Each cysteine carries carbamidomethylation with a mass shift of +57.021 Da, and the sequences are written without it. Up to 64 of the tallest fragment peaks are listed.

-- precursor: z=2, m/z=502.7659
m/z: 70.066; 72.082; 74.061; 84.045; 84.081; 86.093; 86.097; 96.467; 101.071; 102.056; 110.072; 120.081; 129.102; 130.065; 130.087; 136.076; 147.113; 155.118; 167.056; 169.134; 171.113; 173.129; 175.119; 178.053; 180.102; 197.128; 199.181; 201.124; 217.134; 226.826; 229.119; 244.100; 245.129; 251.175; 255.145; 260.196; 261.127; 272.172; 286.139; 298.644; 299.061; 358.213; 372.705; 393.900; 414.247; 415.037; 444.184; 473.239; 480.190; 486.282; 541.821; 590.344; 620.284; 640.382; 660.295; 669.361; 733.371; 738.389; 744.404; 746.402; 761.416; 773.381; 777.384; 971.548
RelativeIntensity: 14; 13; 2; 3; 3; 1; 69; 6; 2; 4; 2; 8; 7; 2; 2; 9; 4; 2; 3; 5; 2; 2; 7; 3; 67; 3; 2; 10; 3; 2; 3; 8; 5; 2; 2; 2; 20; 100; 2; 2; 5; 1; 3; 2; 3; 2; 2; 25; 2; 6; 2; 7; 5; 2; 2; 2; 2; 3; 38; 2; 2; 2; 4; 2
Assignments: 175.119 y1, 272.172 y2, 744.404 y6, 372.705 y6(2+), 261.127 b2, 255.145 y2-NH3, 197.128 b2-CH4SO, 669.361 b6-CH4SO, 201.124 ID-CO internal, 217.134 PF-CO internal, 229.119 ID internal, 245.129 PF internal, 358.213 PFI internal, 473.239 PFID internal, 70.066 Imm-P, 86.097 Imm-L/I, 120.081 Imm-F
Candidates:
1. IM(ox)PFIDPR, 70%
2. LM(ox)PFIDPR, 10%
These differ only by I and L, which have the same mass.
Measured neutral mass: 1003.517 Da

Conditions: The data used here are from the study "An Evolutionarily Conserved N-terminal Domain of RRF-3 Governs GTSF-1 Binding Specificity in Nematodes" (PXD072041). The study covers Caenorhabditis briggsae and Pristionchus pacificus. The study tests whether the nematode GTSF-1 binds the RNA-dependent RNA polymerase RRF-3, rather than PIWI, across nematode species, and maps the binding domain. Immunoprecipitation with mass spectrometry of GTSF-1 from gravid adult lysates of C. briggsae and P. pacificus was compared with rabbit IgG control pull-downs or gtsf-1 deletion animals, with 4 biological replicates. The sample: material: whole animals (gravid adults); genotype: wild type; treatment: IgG control (rabbit IgG); time: adult; extract: immunoprecipitation. The digesting enzyme was trypsin. Instrument: Q Exactive Plus (fragmentation by HCD).